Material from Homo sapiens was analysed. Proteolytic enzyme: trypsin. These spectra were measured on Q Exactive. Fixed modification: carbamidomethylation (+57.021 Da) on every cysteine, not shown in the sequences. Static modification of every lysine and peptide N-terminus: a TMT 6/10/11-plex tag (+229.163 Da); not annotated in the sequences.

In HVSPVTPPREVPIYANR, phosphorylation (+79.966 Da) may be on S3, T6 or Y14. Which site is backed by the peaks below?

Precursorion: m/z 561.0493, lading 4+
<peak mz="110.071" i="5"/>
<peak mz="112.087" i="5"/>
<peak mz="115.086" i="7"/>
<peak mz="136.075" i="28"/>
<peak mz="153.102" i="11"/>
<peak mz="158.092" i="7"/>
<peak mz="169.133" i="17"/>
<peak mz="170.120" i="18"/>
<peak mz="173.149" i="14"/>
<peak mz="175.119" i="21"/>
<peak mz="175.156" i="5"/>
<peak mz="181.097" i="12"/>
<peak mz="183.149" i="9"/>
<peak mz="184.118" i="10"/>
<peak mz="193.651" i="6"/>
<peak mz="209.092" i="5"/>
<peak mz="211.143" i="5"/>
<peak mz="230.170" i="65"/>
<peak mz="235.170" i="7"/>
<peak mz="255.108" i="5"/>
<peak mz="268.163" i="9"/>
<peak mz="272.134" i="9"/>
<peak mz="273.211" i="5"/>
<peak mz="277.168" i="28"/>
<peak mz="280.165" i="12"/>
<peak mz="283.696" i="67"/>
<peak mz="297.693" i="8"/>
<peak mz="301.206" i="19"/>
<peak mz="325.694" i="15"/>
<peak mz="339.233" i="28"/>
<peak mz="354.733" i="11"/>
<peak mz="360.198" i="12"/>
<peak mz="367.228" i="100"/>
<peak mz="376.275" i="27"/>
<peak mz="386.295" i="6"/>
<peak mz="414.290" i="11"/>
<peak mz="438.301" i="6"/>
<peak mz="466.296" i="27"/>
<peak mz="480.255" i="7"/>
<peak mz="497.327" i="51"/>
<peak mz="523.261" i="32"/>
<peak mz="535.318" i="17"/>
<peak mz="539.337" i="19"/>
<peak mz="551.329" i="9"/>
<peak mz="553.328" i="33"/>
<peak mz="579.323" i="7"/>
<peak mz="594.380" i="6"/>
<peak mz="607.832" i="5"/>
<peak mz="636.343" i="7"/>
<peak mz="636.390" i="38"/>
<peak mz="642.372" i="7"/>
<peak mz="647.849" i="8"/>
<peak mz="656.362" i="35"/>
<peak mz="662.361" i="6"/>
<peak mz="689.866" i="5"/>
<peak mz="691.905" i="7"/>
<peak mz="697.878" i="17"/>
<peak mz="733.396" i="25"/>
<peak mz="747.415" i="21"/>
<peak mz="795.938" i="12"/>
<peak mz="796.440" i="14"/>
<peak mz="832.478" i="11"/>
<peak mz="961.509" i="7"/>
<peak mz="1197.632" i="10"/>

The modification must be on T6, not on S3, to fit b3^2 at 277.168, b4^2 at 325.694 and b3 at 553.328. Localization to T6 is in line with y4 at 523.261, y5 at 636.343 and y6 at 733.396; localization to Y14 is not. T6 carries the modification: HVSPVT[Phospho]PPREVPIYANR.

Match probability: 0.99
Ion assignments:
mz,ion
175.119,y1
360.198,y3
523.261,y4
636.343,y5
733.396,y6
961.509,y8
607.832,y10^2
656.362,y11^2
367.228,b1
184.118,b1^2
466.296,b2
553.328,b3
277.168,b3^2
325.694,b4^2
158.092,y1-17
272.134,y2-17
1197.632,y10-17
647.849,y11-17^2
697.878,y12-98^2
747.415,y13-98^2
795.938,y14-98^2
535.318,b3-18
268.163,b3-18^2
339.233,a1
438.301,a2
183.149,internal PI-28
211.143,internal PI
480.255,internal PPRE
579.323,internal PPREV
110.071,Imm-H
112.087,Imm-R-17
136.075,Imm-Y
230.170,intact tag
796.440,y14-98^2 iso1